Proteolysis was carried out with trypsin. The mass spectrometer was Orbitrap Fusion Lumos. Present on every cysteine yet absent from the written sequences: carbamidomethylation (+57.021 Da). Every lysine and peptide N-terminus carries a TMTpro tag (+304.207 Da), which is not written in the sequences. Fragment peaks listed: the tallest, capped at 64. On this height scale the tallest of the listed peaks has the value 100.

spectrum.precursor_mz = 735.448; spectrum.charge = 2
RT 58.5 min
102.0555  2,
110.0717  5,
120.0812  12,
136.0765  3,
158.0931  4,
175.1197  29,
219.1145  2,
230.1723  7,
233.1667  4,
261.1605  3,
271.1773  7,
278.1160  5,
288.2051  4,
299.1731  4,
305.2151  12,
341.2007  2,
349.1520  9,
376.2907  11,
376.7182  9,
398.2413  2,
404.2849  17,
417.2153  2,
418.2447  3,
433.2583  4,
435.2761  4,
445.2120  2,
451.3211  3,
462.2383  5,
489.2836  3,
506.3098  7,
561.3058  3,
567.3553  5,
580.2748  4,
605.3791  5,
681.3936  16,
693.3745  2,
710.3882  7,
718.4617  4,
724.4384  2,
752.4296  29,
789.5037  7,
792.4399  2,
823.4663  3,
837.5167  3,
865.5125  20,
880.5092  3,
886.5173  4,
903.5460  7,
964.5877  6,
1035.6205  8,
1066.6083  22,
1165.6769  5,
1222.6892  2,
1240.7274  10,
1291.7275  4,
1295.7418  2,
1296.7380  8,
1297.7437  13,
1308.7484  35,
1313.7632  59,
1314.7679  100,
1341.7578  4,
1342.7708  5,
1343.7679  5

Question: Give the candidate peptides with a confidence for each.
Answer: VYNALVAFIR
Match probability: 0.99

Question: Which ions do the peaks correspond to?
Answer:
  120.0812 imm F
  136.0765 imm Y
  158.0931 y1-NH3
  175.1197 y1
  271.1773 y2-NH3
  288.2051 y2
  299.1731 NAL internal
  305.2151 cleaved tag
  349.1520 YNA internal
  376.2907 a1
  398.2413 NALV internal
  404.2849 b1
  418.2447 y3-NH3
  435.2761 y3
  462.2383 YNAL internal
  489.2836 y4-NH3
  506.3098 y4
  567.3553 b2
  605.3791 y5
  681.3936 b3
  718.4617 y6
  724.4384 a4
  752.4296 b4
  789.5037 y7
  837.5167 a5
  865.5125 b5
  886.5173 y8-NH3
  903.5460 y8
  964.5877 b6
  1035.6205 b7
  1066.6083 y9
  1165.6769 b8-NH3

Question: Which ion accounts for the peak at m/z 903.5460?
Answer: m/z 903.5460: y8, the last 8 residues (NALVAFIR), charge 1+.

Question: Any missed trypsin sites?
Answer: Zero.